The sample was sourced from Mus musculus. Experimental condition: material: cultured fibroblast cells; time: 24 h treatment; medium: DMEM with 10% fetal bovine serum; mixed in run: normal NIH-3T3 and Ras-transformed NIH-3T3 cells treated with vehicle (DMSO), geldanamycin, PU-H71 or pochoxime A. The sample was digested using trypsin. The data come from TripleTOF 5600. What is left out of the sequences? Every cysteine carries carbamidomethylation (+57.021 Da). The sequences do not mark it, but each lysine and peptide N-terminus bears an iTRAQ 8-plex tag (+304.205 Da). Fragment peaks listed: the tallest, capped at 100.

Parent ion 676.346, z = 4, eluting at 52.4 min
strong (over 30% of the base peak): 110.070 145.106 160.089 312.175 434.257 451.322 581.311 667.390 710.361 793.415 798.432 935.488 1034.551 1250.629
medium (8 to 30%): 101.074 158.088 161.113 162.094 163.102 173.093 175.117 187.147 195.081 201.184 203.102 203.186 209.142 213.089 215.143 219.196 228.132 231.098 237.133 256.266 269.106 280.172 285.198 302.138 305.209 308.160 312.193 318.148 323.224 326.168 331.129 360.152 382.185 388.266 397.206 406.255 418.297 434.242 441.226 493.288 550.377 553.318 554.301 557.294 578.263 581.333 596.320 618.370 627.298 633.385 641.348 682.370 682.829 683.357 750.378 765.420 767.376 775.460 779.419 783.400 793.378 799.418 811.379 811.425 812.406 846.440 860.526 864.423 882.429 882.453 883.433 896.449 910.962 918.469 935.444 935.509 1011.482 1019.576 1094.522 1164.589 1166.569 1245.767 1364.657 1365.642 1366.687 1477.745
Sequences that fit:
  EFETAETLLNSEVHMLLEHR | 99%
Mods: only the fixed ones | Theoretical neutral mass: 2701.3688 Da | Matched intensity: 46% | Bonds covered: 17 of 19 | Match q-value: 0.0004 | Neutral mass: 2701.355 Da
Fragment assignments:
| m/z | ion |
|---|---|
| 110.070 | immonium H |
| 175.117 | y1 |
| 203.102 | internal ET-CO |
| 228.132 | internal LN |
| 231.098 | internal ET |
| 237.133 | internal VH |
| 269.106 | internal HM |
| 305.209 | cleaved tag |
| 312.175 | y2 |
| 406.255 | a1 |
| 434.257 | b1 |
| 441.226 | y3 |
| 553.318 | a2 |
| 554.301 | y4 |
| 581.333 | b2 |
| 667.390 | y5 |
| 682.370 | a3 |
| 682.829 | y11++ |
| 710.361 | b3 |
| 793.415 | b4-H2O |
| 798.432 | y6 |
| 811.425 | b4 |
| 846.440 | y14++ |
| 864.423 | b5-H2O |
| 882.453 | b5 |
| 910.962 | y15++ |
| 918.469 | y7-NH3 |
| 935.488 | y7 |
| 1011.482 | b6 |
| 1034.551 | y8 |
| 1094.522 | b7-H2O |
| 1250.629 | y10 |
| 1364.657 | y11 |
| 1477.745 | y12 |